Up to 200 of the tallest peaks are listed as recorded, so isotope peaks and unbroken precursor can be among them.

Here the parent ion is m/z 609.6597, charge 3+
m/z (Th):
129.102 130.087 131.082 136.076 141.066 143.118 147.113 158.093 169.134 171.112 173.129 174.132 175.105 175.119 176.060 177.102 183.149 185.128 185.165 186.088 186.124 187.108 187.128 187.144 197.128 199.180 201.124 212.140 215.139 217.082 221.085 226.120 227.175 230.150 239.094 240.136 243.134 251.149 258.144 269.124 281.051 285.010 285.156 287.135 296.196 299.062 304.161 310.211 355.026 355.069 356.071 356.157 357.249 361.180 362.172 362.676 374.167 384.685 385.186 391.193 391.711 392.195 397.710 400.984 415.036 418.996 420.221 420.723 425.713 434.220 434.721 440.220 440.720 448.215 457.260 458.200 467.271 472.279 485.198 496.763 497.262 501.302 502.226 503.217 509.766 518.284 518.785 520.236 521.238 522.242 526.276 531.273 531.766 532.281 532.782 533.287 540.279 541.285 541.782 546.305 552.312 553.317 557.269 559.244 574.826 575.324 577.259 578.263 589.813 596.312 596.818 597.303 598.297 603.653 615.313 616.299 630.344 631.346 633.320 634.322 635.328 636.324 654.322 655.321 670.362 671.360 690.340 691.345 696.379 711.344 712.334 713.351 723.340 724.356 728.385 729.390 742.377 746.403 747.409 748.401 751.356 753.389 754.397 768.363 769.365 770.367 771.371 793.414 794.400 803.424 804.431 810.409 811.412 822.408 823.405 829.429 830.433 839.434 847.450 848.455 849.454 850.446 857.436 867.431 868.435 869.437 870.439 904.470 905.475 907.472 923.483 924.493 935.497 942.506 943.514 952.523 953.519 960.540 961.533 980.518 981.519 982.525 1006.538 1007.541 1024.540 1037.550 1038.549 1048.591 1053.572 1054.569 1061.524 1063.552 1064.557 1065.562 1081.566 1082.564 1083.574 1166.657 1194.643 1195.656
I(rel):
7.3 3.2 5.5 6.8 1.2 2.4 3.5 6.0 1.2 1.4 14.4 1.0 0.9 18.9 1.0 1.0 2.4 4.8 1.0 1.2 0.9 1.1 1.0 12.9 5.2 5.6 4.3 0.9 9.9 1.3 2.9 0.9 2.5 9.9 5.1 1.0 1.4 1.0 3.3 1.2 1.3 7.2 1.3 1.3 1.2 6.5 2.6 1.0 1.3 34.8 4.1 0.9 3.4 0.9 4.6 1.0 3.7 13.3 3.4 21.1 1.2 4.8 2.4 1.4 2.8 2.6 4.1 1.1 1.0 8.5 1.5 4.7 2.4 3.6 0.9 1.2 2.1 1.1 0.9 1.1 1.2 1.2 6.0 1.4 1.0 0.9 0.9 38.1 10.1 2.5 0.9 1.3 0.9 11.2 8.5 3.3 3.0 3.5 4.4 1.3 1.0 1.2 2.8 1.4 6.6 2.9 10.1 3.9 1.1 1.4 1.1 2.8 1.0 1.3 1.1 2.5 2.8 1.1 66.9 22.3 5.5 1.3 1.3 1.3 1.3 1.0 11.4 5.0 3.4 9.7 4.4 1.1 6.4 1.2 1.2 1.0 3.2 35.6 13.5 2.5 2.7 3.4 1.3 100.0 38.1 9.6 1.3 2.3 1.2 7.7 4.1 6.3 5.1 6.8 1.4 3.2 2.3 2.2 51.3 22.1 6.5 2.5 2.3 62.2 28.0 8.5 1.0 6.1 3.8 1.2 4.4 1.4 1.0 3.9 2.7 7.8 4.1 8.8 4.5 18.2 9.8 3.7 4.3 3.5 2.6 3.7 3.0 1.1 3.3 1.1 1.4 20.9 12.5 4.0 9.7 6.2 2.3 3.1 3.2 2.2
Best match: [Carbamidomethyl]-GPVREGDVLTLLESER - possible
Observed mass: 1825.957 Da
Annotation: y1 = 175.119, y2 = 304.161, y3 = 391.193, y4 = 520.236, y5 = 633.320, y6 = 746.403, y7 = 847.450, y8 = 960.540, b4 = 467.271, b5 = 596.312, b7 = 768.363, b7^2 = 384.685, b8 = 867.431, b8^2 = 434.220, b9 = 980.518, b10 = 1081.566, b10^2 = 541.285, b11 = 1194.643, y1-NH3 = 158.093, y2-NH3 = 287.135, y3-NH3 = 374.167, y4-H2O = 502.226, y5-H2O = 615.313, y5-NH3 = 616.299, b10-H2O = 1063.552, b10-H2O^2 = 532.281, a8 = 839.434, a9 = 952.523, a10 = 1053.572, a11 = 1166.657, parent-H2O^3 = 603.653, internal PV-CO = 169.134, internal LT-CO = 187.144, internal PV = 197.128, internal LL-CO = 199.180, internal LT = 215.139, internal ES = 217.082, internal LL = 227.175, internal LE = 243.134, internal REGD = 458.200, internal PVREGD = 654.322, b7^2 13C = 385.186, y3 13C = 392.195, b8^2 13C = 434.721, y4 13C = 521.238, y4 13C2 = 522.242, b10-H2O^2 13C = 532.782, b10-H2O^2 13C2 = 533.287, b10^2 13C = 541.782, y5 13C = 634.322, y5 13C2 = 635.328, y6 13C = 747.409, b7 13C = 769.365, b7 13C2 = 770.367, b7 13C3 = 771.371, y7 13C = 848.455, y7 13C2 = 849.454, b8 13C = 868.435, b8 13C2 = 869.437, b8 13C3 = 870.439, a9 13C = 953.519, b9 13C = 981.519, b9 13C2 = 982.525, a10 13C = 1054.569, b10-H2O 13C = 1064.557, b10-H2O 13C2 = 1065.562, b10 13C = 1082.564, b10 13C2 = 1083.574, b11 13C = 1195.656

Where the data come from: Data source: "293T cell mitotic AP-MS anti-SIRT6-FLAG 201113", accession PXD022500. The specimen is from Homo sapiens. The peptides result from digestion with trypsin. The measurements used Q Exactive HF as the mass spectrometer and HCD for fragmentation.